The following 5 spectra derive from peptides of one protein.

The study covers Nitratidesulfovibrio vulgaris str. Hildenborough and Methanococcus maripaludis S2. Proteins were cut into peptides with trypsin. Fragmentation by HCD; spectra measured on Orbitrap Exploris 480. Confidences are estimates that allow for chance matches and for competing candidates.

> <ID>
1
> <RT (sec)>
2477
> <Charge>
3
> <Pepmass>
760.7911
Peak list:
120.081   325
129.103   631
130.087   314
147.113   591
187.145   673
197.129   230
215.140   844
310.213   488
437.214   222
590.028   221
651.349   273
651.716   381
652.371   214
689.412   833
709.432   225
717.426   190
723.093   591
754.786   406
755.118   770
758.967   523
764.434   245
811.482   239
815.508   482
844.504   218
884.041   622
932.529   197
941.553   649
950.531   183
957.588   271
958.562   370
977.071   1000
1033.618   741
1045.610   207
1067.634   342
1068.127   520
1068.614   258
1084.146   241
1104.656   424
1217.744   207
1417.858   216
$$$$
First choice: LTIADHLVSLLFIERLNGKK
Confidence in the match: 0.99
Fragment ions: y1 = 147.113, y7 = 844.504, y8 = 957.588, y9 = 1104.656, y10 = 1217.744, y12 = 1417.858, y12^2 = 709.432, y13^2 = 758.967, y14^2 = 815.508, y15^2 = 884.041, y16^2 = 941.553, y17^2 = 977.071, y17^3 = 651.716, y18^2 = 1033.618, y18^3 = 689.412, y19^2 = 1084.146, y19^3 = 723.093, b2 = 215.140, b6 = 651.349, b7 = 764.434, b9 = 950.531, b19^2 = 1067.634, y1-18 = 129.103, y1-17 = 130.087, b2-18 = 197.129, b3-18 = 310.213, b9-18 = 932.529, b10-18 = 1045.610, a2 = 187.145, precursor-18^3 = 754.786, precursor-17^3 = 755.118, internal IADH = 437.214, imm(F) = 120.081, b19^2 M+1 = 1068.127

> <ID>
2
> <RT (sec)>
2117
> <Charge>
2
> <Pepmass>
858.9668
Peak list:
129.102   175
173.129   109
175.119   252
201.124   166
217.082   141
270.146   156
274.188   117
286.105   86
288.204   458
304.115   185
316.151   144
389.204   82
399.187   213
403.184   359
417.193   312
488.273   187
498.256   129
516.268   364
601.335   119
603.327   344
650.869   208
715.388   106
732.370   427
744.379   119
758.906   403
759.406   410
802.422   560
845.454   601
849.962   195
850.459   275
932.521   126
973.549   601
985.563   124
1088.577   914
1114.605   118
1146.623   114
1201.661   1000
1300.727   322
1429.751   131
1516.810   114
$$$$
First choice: ISSEVLDKLEWEIR
Confidence in the match: 0.99
Fragment ions: y1 = 175.119, y2 = 288.204, y4 = 603.327, y5 = 732.370, y6 = 845.454, y7 = 973.549, y8 = 1088.577, y9 = 1201.661, y9^2 = 601.335, y10 = 1300.727, y10^2 = 650.869, y11^2 = 715.388, y12 = 1516.810, y12^2 = 758.906, y13^2 = 802.422, b2 = 201.124, b5 = 516.268, b7 = 744.379, b9 = 985.563, b10 = 1114.605, b3-18 = 270.146, b4-18 = 399.187, b5-18 = 498.256, a2 = 173.129, a5 = 488.273, precursor-18^2 = 849.962, precursor-17^2 = 850.459, internal SE = 217.082, internal SSE-18 = 286.105, internal SSE = 304.115, internal SEV = 316.151, internal SSEV = 403.184, y12^2 M+1 = 759.406

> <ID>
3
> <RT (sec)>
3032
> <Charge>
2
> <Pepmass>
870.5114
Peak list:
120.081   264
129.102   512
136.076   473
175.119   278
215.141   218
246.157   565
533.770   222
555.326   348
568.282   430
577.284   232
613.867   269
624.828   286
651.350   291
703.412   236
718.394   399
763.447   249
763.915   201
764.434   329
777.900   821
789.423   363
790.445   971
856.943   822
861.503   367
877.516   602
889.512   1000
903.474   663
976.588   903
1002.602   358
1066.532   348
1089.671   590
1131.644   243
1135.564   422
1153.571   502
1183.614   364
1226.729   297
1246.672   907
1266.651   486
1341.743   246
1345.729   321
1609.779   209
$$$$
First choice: LTIADHLVSLLFIER
Confidence in the match: 0.99
Fragment ions: y1 = 175.119, y7 = 877.516, y8 = 976.588, y9 = 1089.671, y10 = 1226.729, y10^2 = 613.867, y11 = 1341.743, y13^2 = 763.447, b2 = 215.141, b6 = 651.350, b7 = 764.434, precursor-18^2 = 861.503, imm(F) = 120.081
Probably mixed in: RGDLIYANYSLVDEIVSTIKDAR/3 at m/z 871.13, with y2 = 246.157, b5 = 555.326, y6 = 703.412, b6 = 718.394, y7 = 790.445, y8 = 889.512, b8 = 903.474, y9 = 1002.602, b9 = 1066.532, y10 = 1131.644, b10 = 1153.571, y11 = 1246.672, b11 = 1266.651, y12 = 1345.729

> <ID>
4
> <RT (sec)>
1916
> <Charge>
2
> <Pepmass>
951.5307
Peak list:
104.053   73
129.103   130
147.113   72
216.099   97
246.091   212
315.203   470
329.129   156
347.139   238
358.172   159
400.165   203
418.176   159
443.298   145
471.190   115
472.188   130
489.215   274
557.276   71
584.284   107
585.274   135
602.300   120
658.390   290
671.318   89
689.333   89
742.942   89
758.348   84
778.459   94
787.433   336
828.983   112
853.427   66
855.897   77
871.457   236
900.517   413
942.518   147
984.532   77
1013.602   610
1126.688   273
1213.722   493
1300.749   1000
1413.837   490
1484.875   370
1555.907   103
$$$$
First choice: MNTAALSSILLESQKPAK
Confidence in the match: 0.99
Fragment ions: y1 = 147.113, y3 = 315.203, y4 = 443.298, y6 = 658.390, y7 = 787.433, y8 = 900.517, y9 = 1013.602, y10 = 1126.688, y11 = 1213.722, y12 = 1300.749, y13 = 1413.837, y14 = 1484.875, y14^2 = 742.942, y15 = 1555.907, y15^2 = 778.459, y16^2 = 828.983, b2 = 246.091, b3 = 347.139, b4 = 418.176, b5 = 489.215, b6 = 602.300, b7 = 689.333, y1-18 = 129.103, b3-18 = 329.129, b4-18 = 400.165, b5-17 = 472.188, b6-18 = 584.284, b6-17 = 585.274, b7-18 = 671.318, b8-18 = 758.348, precursor-18^2 = 942.518, internal NT = 216.099, internal NTAA = 358.172, imm(M) = 104.053

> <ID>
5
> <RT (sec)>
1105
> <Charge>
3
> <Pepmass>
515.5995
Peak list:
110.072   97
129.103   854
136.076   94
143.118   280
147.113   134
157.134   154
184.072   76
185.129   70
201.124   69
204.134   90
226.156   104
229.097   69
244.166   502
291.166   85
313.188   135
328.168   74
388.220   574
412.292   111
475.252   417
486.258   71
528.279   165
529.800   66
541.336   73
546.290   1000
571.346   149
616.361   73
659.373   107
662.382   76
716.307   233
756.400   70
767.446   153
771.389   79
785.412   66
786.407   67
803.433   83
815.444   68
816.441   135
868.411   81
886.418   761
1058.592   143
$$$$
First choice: GIKIEDDDIASPSGK
Confidence in the match: 0.99
Fragment ions: y1 = 147.113, y2 = 204.134, y3 = 291.166, y4 = 388.220, y5 = 475.252, y6 = 546.290, y7 = 659.373, b4 = 412.292, b5 = 541.336, b7 = 771.389, b8 = 886.418, y1-18 = 129.103, y6-18 = 528.279, b8-18 = 868.411, a2 = 143.118, internal IA-28 = 157.134, internal IA = 185.129, internal KIED = 486.258

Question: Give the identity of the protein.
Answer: Flagella accessory protein E (flaE, Q6LWN8, Methanococcus maripaludis).

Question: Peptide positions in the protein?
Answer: MNTAALSSILLESQKPAK (1-18), GIKIEDDDIASPSGK (75-89), LTIADHLVSLLFIER (90-104), LTIADHLVSLLFIERLNGKK (90-109), ISSEVLDKLEWEIR (110-123).

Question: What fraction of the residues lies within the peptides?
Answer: 50%, that is 67 of 135 residues.